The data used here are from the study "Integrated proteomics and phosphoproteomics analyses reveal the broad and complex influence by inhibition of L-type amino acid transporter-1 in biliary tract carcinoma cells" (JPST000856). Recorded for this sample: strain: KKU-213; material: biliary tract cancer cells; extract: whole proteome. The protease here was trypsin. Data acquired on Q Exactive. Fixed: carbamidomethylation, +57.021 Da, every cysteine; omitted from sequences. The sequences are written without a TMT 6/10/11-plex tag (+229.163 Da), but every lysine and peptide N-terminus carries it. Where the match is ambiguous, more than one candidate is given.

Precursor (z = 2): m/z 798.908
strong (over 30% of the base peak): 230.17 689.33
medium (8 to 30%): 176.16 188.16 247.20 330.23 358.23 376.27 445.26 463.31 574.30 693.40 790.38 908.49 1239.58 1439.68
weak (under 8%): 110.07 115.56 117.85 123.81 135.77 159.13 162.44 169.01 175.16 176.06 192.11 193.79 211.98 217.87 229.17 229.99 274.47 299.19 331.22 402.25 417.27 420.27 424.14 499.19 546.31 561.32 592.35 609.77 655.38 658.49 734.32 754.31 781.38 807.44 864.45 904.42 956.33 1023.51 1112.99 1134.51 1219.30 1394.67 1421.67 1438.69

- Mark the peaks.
  376.27 is y1 +K | 463.31 is y2 +S | 592.35 is y3 +E | 693.40 is y4 +T | 807.44 is y5 +N | 908.49 is y6 +T | 1023.51 is y7 +D | 1239.58 is y9 +SE | 358.23 is b1 +Q | 445.26 is b2 +S | 574.30 is b3 +E | 689.33 is b4 +D | 790.38 is b5 +T | 904.42 is b6 +N | 1134.51 is b8 +TE | 330.23 is a1 | 417.27 is a2 | 546.31 is a3 | 230.17 is whole tag

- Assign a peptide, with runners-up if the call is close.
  {"QSEDTNTESK": "99%"}